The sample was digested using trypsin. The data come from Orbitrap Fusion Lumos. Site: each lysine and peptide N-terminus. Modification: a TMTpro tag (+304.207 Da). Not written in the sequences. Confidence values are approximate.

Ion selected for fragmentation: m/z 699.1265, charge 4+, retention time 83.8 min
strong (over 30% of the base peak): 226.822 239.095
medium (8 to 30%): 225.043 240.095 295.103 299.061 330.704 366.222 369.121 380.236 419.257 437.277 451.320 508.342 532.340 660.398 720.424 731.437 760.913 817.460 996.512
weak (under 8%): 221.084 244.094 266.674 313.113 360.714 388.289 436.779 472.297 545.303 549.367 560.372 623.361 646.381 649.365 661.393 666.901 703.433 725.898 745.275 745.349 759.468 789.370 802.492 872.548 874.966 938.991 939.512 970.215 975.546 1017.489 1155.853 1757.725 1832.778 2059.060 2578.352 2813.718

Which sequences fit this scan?
NLQAADQDIAKDIEDLEQR
Probability: 99%

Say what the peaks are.
419.26  b1
532.34  b2
660.40  b3
731.44  b4
760.91  y10^2
817.46  y11^2
996.51  y14^2
1017.49  y8
545.30  y4
789.37  y6
874.97  y12^2
938.99  y13^2